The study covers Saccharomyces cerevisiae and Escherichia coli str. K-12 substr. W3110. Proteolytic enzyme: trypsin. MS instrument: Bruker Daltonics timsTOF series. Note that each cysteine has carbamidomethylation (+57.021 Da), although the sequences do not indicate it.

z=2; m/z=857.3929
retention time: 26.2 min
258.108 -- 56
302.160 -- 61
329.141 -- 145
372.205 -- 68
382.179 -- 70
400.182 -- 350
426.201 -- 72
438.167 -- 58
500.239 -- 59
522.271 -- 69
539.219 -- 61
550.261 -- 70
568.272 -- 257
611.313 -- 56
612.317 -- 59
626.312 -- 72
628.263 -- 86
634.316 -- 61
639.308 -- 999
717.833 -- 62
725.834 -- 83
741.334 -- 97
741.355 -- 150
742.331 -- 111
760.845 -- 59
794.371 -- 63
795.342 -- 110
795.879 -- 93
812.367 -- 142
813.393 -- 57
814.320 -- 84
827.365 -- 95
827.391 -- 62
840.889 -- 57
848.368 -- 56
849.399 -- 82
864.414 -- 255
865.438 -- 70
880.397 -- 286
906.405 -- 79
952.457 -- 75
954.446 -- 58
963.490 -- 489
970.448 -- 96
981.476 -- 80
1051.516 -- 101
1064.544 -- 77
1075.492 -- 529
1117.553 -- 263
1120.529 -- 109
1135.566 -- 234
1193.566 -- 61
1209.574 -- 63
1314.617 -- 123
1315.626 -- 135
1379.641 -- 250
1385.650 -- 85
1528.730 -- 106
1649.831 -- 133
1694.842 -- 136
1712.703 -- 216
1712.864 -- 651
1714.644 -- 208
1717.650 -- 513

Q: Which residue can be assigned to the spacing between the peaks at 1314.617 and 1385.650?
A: Peak-to-peak difference 71.033; matches alanine (A), residue mass 71.037.

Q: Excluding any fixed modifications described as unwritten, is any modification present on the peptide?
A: Negative.

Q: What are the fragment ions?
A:
* 1075.49 = y_11
* 1314.62 = y_14 +PAA
* 1385.65 = y_15 +A
* 329.14 = b_4
* 400.18 = b_5 +A
* 568.27 = b_7 +PA
* 639.31 = b_8 +A
* 864.41 = b_10 +PQ
* 963.49 = b_11 +V
* 1064.54 = b_12 +T
* 1135.57 = b_13 +A
* 1379.64 = b_15 +ED
* 550.26 = b_7-H2O
* 1117.55 = b_13-H2O
* 611.31 = a_8
* 258.11 = internal AGE
* 626.31 = internal PQVTAE
* 1315.63 = y_14 isotope

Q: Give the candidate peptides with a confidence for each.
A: AAGEAPAAPQVTAEDASAS, firm

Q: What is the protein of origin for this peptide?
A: DNA-directed RNA polymerase subunit beta' (rpoC, P0A8T8, Escherichia coli), residues 1374 to 1392.

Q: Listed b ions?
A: b4, b5, b7, b8, b10, b11, b12, b13 and b15.